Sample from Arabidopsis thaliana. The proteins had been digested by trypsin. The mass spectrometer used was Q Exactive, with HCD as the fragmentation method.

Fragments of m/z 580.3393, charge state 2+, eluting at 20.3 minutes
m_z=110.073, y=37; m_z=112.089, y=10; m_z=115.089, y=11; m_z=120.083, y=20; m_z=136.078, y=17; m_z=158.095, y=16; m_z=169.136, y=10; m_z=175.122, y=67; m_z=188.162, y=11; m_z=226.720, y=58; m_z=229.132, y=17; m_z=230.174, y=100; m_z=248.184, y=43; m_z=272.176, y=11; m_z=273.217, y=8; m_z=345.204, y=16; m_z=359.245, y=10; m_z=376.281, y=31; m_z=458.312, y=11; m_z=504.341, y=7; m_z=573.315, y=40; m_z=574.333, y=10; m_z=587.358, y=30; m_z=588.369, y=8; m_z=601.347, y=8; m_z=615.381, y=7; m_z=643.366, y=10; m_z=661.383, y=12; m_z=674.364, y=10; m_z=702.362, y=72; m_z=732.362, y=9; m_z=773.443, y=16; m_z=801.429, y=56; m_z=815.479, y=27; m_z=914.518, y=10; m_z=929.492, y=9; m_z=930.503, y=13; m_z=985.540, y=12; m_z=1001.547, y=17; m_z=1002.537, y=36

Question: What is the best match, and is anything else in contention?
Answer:
#1 [TMT6plex]-DLDEVIAR (99%)

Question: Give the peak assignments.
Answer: 175.122 y1, 359.245 y3, 458.312 y4, 587.358 y5, 815.479 y7, 345.204 b1, 573.315 b3, 702.362 b4, 801.429 b5, 914.518 b6, 158.095 y1-NH3, 229.132 y2-NH3, 674.364 a4, 773.443 a5, 112.089 immonium R-NH3, 230.174 intact tag, 588.369 y5 M+1

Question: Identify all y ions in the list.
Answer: y1, y3, y4, y5 and y7.